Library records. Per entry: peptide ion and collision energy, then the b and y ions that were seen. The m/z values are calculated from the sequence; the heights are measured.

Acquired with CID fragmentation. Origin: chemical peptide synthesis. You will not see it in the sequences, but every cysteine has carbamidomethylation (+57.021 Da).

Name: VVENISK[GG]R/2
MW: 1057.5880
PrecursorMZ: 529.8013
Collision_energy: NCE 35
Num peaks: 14
175.119 40 y1
199.144 180 b2
328.187 80 b3
417.257 160 y2
430.733 380 y6++
442.230 110 b4
480.267 170 y7++
504.289 999 y3
555.314 280 b5
617.373 190 y4
642.346 50 b6
731.416 360 y5
860.458 480 y6
884.484 40 b7

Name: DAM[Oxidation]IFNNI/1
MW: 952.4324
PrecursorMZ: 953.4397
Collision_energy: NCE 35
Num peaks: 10
334.107 230 b3
360.188 40 y3
447.191 310 b4
507.256 350 y4
594.259 749 b5
620.340 190 y5
708.302 460 b6
767.376 220 y6
822.345 999 b7
838.413 30 y7

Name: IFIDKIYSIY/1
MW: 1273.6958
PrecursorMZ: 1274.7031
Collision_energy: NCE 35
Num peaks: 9
489.271 30 b4
617.366 80 b5
730.450 270 b6
786.440 30 y6
893.513 250 b7
901.467 20 y7
980.545 200 b8
1014.551 10 y8
1093.629 999 b9

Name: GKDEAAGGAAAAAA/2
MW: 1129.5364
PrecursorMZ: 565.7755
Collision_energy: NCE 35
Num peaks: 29
161.092 20 y2
186.124 50 b2
232.129 30 y3
301.151 20 b3
303.166 40 y4
315.148 20 b7++
374.203 40 y5
414.696 20 b10++
430.193 70 b4
445.241 30 y6
450.215 230 b11++
485.733 999 b12++
501.230 190 b5
502.262 80 y7
521.252 709 b13++
537.265 20 y13++
559.283 30 y8
572.267 160 b6
629.289 70 b7
630.321 120 y9
686.310 60 b8
701.358 70 y10
757.348 150 b9
828.385 160 b10
830.400 20 y11
899.422 260 b11
945.427 30 y12
970.459 480 b12
1041.496 10 b13

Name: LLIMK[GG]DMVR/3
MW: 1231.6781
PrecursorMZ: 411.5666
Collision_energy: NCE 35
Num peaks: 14
175.119 10 y1
227.175 160 b2
274.187 50 y2
340.259 40 b3
357.223 30 b5++
381.700 110 y5++
405.228 60 y3
447.220 180 y6++
471.300 20 b4
480.256 10 b7++
503.762 999 y7++
520.255 70 y4
560.304 110 y8++
762.393 20 y5

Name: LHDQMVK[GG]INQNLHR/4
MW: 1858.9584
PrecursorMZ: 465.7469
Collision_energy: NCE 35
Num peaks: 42
156.593 10 y2++
175.119 90 y1
213.135 30 y3++
223.126 20 y5+++
251.150 170 b2
261.140 20 y6+++
270.156 30 y4++
298.835 70 y7+++
312.178 220 y2
313.142 70 b5++
334.185 40 y5++
360.527 80 b8+++
362.676 80 b6++
366.177 190 b3
379.548 420 y8+++
391.207 220 y6++
398.541 40 b9+++
412.570 300 y9+++
425.262 160 y3
441.228 80 b10+++
447.749 999 y7++
456.251 160 y10+++
479.242 40 b11+++
483.745 180 b7++
494.236 260 b4
498.937 150 y11+++
516.937 80 b12+++
537.279 799 y12+++
539.305 180 y4
540.287 160 b8++
568.818 999 y8++
582.965 679 y13+++
597.308 60 b9++
618.352 290 y9++
625.276 450 b5
661.338 40 b10++
667.363 50 y5
683.872 150 y10++
718.359 130 b11++
724.345 250 b6
774.901 20 b12++
781.406 40 y6

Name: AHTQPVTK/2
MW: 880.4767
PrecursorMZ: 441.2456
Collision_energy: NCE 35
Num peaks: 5
209.103 562 b2
248.160 62 y2
405.727 125 y7++
572.340 62 y5
673.388 999 y6

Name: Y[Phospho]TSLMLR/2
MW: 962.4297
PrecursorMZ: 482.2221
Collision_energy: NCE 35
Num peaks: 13
175.119 210 y1
288.203 440 y2
310.183 70 y5++
345.085 450 b2
360.707 40 y6++
419.243 609 y3
432.117 360 b3
532.328 200 y4
545.201 140 b4
619.360 999 y5
676.241 220 b5
720.407 80 y6
789.325 280 b6

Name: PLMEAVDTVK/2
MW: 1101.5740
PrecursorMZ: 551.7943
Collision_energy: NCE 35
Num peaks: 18
211.144 210 b2
246.181 10 y2
342.185 70 b3
347.229 100 y3
446.726 20 y8++
462.256 100 y4
471.227 90 b4
503.268 40 y9++
542.264 230 b5
561.324 80 y5
632.361 230 y6
641.333 50 b6
756.360 100 b7
761.404 330 y7
857.407 20 b8
892.444 999 y8
956.476 20 b9
1005.529 130 y9

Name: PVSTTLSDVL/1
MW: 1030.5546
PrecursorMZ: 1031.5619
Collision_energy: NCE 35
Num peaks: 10
385.208 60 b4
486.256 50 b5
546.313 10 y5
599.340 230 b6
647.361 30 y6
686.372 190 b7
748.409 30 y7
801.399 689 b8
835.441 20 y8
900.467 999 b9

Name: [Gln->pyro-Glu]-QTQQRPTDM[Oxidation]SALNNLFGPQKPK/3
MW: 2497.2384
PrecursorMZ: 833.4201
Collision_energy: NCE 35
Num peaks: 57
244.166 40 y2
299.190 20 y5++
327.700 10 y6++
341.146 40 b3
372.261 60 y3
401.235 30 y7++
412.206 20 b7++
457.777 30 y8++
469.204 70 b4
500.319 30 y4
514.798 40 y9++
543.238 50 b9++
571.819 70 y10++
586.754 40 b10++
597.372 190 y5
622.272 50 b11++
625.305 430 b5
628.362 90 y11++
654.393 519 y6
663.880 70 y12++
678.814 50 b12++
707.396 50 y13++
722.358 30 b6
735.836 120 b13++
780.914 290 y14++
792.857 170 b14++
801.462 999 y7
823.406 110 b7
849.399 490 b15++
888.951 30 y16++
914.546 250 y8
922.933 30 b16++
937.477 150 y17++
938.433 430 b8
951.444 40 b17++
999.971 30 b18++
1015.528 50 y18++
1028.589 220 y9
1064.000 30 b19++
1079.557 20 y19++
1085.468 120 b9
1128.047 20 b20++
1142.632 300 y10
1143.587 150 y20++
1172.500 90 b10
1176.574 40 b21++
1194.110 10 y21++
1243.537 300 b11
1255.716 110 y11
1326.753 20 y12
1356.621 160 b12
1413.785 10 y13
1470.664 60 b13
1584.707 40 b14
1697.791 30 b15
1844.860 40 b16
1901.881 30 b17

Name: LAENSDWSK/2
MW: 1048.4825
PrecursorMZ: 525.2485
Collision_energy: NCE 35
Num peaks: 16
185.128 240 b2
234.145 80 y2
314.171 70 b3
420.224 130 y3
428.214 60 b4
433.188 100 y7++
468.707 50 y8++
515.246 80 b5
535.251 110 y4
622.283 190 y5
630.273 60 b6
736.326 390 y6
816.352 40 b7
865.369 999 y7
903.384 30 b8
936.406 210 y8

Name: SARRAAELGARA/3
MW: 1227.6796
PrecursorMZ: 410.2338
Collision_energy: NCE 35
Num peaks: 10
236.143 182 b4++
307.180 91 b6++
317.193 91 y3
371.701 726 b7++
374.215 999 y4
456.754 272 b9++
457.762 182 y9++
487.299 818 y5
492.273 363 b10++
616.341 182 y6